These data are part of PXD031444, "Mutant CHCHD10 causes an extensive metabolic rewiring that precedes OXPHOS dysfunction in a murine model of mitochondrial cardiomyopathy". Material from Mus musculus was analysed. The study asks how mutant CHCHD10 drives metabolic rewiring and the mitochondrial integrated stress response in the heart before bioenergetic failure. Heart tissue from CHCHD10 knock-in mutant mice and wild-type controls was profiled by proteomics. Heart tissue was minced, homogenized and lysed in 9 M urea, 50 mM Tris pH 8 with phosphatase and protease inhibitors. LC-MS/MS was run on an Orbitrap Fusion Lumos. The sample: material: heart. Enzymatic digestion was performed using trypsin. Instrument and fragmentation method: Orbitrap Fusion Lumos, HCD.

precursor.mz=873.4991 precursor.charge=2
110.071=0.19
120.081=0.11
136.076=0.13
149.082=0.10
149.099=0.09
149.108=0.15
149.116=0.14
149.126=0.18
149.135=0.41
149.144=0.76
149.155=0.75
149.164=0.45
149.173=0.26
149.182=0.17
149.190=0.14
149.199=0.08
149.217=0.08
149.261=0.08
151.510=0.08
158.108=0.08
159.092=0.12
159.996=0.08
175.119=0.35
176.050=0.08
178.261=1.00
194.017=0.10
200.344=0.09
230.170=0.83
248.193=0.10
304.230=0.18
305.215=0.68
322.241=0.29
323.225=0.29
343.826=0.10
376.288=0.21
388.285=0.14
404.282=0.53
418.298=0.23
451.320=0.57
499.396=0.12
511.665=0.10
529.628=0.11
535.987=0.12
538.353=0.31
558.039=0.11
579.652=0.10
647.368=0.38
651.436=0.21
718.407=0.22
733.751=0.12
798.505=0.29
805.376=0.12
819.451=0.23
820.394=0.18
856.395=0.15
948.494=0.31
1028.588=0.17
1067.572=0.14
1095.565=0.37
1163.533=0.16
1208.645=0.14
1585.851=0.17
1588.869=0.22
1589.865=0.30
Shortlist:
1. [TMTpro]-VNEATEFLSK[TMTpro]: high
Theoretical neutral mass: 1744.9856 Da; Mass error: -1.1 ppm; Bond coverage: 8 of 9; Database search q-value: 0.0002; Species: Mus musculus; Precursor neutral mass: 1744.984 Da; Order taken from the database: N2-E3
Peak annotations:
120.081 imm(F)
305.215 whole tag
376.288 a1+
404.282 b1+
451.320 y1+
538.353 y2+
647.368 b3+
651.436 y3+
718.407 b4+
798.505 y4+
819.451 b5+
948.494 b6+
1028.588 y6+
1067.572 a7+
1095.565 b7+
1208.645 b8+